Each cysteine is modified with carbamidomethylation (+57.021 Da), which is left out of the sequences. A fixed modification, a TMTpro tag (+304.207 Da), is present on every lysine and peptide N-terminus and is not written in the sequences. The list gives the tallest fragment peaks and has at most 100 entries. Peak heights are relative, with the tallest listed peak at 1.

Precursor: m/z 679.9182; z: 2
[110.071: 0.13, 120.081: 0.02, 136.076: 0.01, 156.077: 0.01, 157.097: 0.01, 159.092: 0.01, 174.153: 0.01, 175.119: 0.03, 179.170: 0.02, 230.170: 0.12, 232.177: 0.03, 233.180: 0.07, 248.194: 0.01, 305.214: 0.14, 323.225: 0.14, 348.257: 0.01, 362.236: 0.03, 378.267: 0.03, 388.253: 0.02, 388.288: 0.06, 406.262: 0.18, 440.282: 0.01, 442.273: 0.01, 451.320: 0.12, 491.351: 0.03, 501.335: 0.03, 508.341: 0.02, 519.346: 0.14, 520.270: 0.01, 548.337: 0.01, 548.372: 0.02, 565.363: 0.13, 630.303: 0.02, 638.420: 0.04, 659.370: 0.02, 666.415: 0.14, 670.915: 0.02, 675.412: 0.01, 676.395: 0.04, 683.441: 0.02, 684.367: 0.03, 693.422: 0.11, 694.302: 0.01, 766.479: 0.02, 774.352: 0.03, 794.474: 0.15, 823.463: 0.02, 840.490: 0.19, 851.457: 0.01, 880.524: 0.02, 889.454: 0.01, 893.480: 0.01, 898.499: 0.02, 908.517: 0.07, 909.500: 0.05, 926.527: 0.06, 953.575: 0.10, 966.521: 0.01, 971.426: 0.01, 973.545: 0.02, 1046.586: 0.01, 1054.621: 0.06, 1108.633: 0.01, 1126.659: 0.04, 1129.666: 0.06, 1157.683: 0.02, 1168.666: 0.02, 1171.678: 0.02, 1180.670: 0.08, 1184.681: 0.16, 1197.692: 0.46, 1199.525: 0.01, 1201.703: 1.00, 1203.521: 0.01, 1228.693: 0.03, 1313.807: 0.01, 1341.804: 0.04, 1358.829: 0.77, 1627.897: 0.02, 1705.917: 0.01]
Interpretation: IFQASGK - more likely than not
Measured neutral mass: 1357.822 Da
Fragment annotation: 120.081 immonium F, 305.214 cleaved tag, 451.320 y1+, 508.341 y2+, 565.363 b2+, 666.415 y4+, 670.915 precursor-H2O++, 675.412 b3-H2O+, 676.395 b3-NH3+, 693.422 b3+, 794.474 y5+, 880.524 a6+, 908.517 b6+, 1358.829 precursor+

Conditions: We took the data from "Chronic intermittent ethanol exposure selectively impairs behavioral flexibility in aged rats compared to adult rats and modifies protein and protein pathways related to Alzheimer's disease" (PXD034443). Source species: Rattus norvegicus. Sample conditions: material: hippocampus; time: aged (70 weeks old at start); tmt mix: ethanol gavage and water gavage rats; fraction: 5. The sample was digested using trypsin. Spectra from Q Exactive HF.